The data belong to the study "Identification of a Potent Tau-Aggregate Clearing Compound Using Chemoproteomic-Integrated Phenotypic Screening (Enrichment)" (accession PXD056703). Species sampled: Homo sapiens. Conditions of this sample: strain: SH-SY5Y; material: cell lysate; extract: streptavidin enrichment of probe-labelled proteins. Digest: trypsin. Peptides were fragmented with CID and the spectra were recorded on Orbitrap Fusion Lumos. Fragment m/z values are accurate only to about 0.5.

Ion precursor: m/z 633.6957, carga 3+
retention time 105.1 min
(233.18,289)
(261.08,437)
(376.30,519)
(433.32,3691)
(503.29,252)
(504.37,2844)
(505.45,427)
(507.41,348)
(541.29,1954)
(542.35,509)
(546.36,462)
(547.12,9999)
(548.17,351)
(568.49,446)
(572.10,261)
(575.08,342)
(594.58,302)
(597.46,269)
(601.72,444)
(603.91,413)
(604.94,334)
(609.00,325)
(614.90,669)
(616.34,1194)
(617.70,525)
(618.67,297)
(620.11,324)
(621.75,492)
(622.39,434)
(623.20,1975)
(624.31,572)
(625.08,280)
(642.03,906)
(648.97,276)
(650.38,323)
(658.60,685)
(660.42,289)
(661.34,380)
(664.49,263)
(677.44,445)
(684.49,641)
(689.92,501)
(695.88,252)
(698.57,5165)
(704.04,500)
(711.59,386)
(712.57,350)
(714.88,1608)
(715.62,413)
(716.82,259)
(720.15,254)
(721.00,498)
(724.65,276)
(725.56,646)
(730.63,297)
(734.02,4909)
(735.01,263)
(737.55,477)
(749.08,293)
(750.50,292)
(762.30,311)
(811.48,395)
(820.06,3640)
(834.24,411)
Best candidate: LFPLIQTMHSNLAGK(+229.16) (prob. 0.99)
Molecular formula: C84[13C]4H144N21[15N]O22S; Calculated monoisotopic mass: 1898.0651 Da; Intensity explained: 61%; Cleavages seen: 7 of 14; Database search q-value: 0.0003; Taxon: Homo sapiens; Residues whose order the peaks leave open: L1-F2, P3-L4, I5-H9, S10-N11
Matched peaks:
ion	m/z
y1	376.30
y2	433.32
y3	504.37
y11^2+	714.88
y13^2+	820.06
y13^3+	547.12
b9^2+	541.29
b11^2+	642.03
b12^2+	698.57
b13^2+	734.02
y3 isotope	505.45